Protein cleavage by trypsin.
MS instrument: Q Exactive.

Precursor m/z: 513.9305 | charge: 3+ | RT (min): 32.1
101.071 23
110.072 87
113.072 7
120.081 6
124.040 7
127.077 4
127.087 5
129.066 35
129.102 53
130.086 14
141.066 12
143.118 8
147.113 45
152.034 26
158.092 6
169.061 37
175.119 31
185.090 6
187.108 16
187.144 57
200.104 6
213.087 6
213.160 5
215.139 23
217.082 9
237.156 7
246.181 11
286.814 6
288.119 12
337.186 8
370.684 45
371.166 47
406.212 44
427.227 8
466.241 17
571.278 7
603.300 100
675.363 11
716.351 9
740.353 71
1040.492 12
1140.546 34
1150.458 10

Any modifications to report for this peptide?
No modification to report.

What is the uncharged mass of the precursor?
1538.770 Da; that is (m/z − 1.00728) times 3.

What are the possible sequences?
GQTLTDAIHHQYR
Confidence: high
Not ruled out: none in contention

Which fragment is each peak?
175.119 = y1, 466.241 = y3, 603.300 = y4, 740.353 = y5, 370.684 = y5²⁺, 427.227 = y6²⁺, 1140.546 = y9, 169.061 = b2-NH3, 158.092 = a2, 187.144 = int(TL-CO), 215.139 = int(TL), 217.082 = int(TD), 288.119 = int(TDA), 101.071 = Imm-Q, 110.072 = Imm-H

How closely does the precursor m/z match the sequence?
The computed m/z is 513.9269; the error is therefore +6.9 ppm.